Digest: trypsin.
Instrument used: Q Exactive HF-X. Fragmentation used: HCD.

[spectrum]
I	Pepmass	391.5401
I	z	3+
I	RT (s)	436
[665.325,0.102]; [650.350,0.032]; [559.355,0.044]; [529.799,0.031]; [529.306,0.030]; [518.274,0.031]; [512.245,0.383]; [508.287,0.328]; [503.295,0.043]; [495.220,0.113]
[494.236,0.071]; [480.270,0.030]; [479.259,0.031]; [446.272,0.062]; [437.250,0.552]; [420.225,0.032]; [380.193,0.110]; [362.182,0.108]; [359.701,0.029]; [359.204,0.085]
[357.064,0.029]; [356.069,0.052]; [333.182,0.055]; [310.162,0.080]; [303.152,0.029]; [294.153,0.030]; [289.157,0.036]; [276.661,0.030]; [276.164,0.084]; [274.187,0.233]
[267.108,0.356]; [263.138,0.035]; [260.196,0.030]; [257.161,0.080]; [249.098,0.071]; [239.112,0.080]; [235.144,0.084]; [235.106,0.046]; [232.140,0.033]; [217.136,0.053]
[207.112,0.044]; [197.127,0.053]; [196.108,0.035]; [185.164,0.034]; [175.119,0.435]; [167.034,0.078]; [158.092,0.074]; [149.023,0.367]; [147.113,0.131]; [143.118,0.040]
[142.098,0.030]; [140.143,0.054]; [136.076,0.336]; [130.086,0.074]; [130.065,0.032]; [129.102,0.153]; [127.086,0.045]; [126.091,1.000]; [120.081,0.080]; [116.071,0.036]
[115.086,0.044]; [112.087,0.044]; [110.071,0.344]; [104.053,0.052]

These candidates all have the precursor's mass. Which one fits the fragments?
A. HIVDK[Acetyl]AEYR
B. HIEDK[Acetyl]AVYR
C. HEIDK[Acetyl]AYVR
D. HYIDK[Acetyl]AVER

Answer: C, HEIDK[Acetyl]AYVR. Matched b and y fragment ions: 2 for A, 7 for B, 9 for C and 2 for D.

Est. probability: 99%
Peak labels: immonium H = 110.07 | immonium R-NH3 = 112.09 | immonium K(ac)-NH3 = 126.09 | immonium Y = 136.08 | immonium K(ac) = 143.12 | y1-NH3 = 158.09 | y1 = 175.12 | int AY-CO = 207.11 | int AY = 235.11 | int YV-CO = 235.14 | a2 = 239.11 | b2-H2O = 249.10 | y2-NH3 = 257.16 | int YV = 263.14 | b2 = 267.11 | y2 = 274.19 | b3-H2O = 362.18 | b3 = 380.19 | y3-NH3 = 420.23 | y3 = 437.25 | b4 = 495.22 | y4 = 508.29 | y8^2+ = 518.27 | b5 = 665.33